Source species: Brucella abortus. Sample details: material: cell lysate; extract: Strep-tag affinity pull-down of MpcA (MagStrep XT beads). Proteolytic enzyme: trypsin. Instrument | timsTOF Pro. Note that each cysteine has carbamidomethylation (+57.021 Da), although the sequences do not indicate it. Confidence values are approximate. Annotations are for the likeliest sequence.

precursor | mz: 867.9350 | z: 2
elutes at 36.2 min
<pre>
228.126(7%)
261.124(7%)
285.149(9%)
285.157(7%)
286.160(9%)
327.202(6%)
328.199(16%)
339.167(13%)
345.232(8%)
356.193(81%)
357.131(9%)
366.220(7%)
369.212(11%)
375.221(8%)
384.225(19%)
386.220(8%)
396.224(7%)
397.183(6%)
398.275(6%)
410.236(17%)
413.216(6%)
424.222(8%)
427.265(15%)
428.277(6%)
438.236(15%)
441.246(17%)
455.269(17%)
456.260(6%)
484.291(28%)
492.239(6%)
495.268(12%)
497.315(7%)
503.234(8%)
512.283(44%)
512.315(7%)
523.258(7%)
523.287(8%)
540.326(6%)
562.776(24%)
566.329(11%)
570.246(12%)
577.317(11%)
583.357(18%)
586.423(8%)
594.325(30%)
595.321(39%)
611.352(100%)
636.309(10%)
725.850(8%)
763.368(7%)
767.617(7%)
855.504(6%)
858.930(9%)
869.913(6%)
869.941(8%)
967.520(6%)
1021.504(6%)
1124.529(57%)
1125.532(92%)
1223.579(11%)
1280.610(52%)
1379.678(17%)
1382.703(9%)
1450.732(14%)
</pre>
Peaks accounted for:
375.22,y3 +IDK
763.37,y6 +QEM
1124.53,y9 +PYT
562.78,y9^2
1223.58,y10 +V
1280.61,y11 +G
1379.68,y12 +V
1450.73,y13 +A
285.16,b3 +ANV
356.19,b4 +A
455.27,b5 +V
512.28,b6 +G
611.35,b7 +V
339.17,b4-NH3
438.24,b5-NH3
594.33,b7-NH3
328.20,a4
427.27,a5
484.29,a6
583.36,a7
858.93,precursor-H2O^2
261.12,PY internal
327.20,VAVG internal
384.23,NVAV internal
Top candidate: ANVAVGVPYTQEMIDK
Assignment confidence: fairly confident, 90%
Modifications: none | Molecular formula: C76H123N19O25S | Mass error: -6.0 ppm | Bond coverage: 7 of 15 | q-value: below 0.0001 | Taxon: Brucella abortus | Order taken from the database: A1-V3, P8-T10, Q11-M13, I14-K16